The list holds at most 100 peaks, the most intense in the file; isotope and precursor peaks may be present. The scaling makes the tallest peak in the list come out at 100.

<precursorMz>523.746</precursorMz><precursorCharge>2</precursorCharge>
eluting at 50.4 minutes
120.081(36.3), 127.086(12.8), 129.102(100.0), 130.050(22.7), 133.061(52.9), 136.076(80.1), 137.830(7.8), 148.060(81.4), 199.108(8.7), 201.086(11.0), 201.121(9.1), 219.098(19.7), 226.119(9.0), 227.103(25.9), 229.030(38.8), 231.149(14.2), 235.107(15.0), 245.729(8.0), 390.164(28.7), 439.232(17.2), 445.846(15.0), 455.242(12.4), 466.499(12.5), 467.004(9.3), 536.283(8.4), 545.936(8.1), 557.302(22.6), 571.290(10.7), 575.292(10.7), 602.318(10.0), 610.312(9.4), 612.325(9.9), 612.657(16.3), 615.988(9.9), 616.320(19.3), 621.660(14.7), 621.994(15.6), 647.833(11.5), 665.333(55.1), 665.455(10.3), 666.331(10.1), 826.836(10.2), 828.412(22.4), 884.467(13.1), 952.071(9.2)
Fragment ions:
120.081: F immonium
130.050: y1-H2O
136.076: Y immonium
148.060: y1
201.086: y2-H2O
219.098: y2
390.164: int PEY
439.232: b3
536.283: b4
665.333: b5
666.331: b5 M+1
Peptide call: KYFPEYAE (confident, 99%)
Calculated monoisotopic mass: 1045.4757 Da; Intensity explained: 39%; From protein: Omega-amidase NIT2 (NIT2, Q9NQR4); Organism: Homo sapiens; Neutral mass: 1045.477 Da; Residues the ladder does not order: K1-F3

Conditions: Sample organism: Homo sapiens. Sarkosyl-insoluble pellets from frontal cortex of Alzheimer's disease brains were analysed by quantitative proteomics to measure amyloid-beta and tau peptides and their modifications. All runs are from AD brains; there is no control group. Recorded for this sample: material: frontal cortex; clinical group: Alzheimer's disease. Enzyme used for proteolysis: Lys-N. Mass spectrometer Orbitrap Eclipse, fragmentation HCD.